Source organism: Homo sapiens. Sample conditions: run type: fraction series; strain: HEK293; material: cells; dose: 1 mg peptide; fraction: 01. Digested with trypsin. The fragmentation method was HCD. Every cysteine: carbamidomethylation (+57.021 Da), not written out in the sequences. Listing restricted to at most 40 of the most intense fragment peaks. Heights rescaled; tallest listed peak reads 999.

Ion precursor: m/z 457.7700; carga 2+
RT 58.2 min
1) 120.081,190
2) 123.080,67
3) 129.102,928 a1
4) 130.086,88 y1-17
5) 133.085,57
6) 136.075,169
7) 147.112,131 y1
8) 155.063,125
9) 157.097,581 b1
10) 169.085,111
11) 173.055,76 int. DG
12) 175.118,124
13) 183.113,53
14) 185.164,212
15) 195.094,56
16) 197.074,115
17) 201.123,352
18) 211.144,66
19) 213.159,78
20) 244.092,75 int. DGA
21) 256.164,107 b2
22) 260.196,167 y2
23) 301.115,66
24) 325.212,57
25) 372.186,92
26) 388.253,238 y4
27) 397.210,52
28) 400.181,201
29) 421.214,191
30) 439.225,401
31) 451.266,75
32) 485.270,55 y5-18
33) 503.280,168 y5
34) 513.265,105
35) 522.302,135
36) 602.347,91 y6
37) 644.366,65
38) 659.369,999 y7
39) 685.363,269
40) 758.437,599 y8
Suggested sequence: (carb)-IVGVDGAIK (high, 90%)
PTMs: carbamylation on the N-terminus
Molecular formula: C40H71N11O13
Calculated mass: 913.5233 Da
Share of listed intensity explained: 55%
Taxon: Homo sapiens
Observed mass: 913.525 Da
Order taken from the database: G6-A7